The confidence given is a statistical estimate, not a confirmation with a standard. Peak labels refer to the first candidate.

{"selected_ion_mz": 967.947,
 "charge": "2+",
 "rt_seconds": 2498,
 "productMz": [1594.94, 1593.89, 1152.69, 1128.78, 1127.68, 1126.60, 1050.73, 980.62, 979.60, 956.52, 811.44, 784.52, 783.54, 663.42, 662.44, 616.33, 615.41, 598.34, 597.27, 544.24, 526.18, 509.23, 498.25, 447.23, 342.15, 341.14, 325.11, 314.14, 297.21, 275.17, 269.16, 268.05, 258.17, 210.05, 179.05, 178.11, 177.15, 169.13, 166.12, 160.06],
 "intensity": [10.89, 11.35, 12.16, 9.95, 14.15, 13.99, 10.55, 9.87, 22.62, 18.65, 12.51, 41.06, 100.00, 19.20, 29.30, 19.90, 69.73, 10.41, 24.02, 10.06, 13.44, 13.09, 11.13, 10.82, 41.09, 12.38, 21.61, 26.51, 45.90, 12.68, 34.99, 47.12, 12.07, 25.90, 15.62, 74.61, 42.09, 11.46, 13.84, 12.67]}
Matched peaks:
ion	m/z
y2	275.17
y4	447.23
y6	615.41
y8	783.54
y10	979.60
y11	1050.73
y16	1593.89
b2	342.15
b8	956.52
b10	1152.69
y2-NH3	258.17
y6-H2O	597.27
a2	314.14
a4 or y11 2+	526.18
y6-H2O isotope	598.34
y6 isotope	616.33
y8 isotope	784.52
y10 isotope	980.62
y16 isotope	1594.94
Interpretation: FH[Carbamidomethyl]PDTDDAPVPAPAGDQK (20%); or [Carbamidomethyl]-FHPDTDDAPVPAPAGDQK (15%); or another sequence or form (65%)
The fragments leave the site open.
Neutral mass: 1933.879 Da

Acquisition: Enzymatic digestion was performed using trypsin. Fragmentation by HCD. Low-resolution MS/MS; allow 0.5 m/z on fragment masses.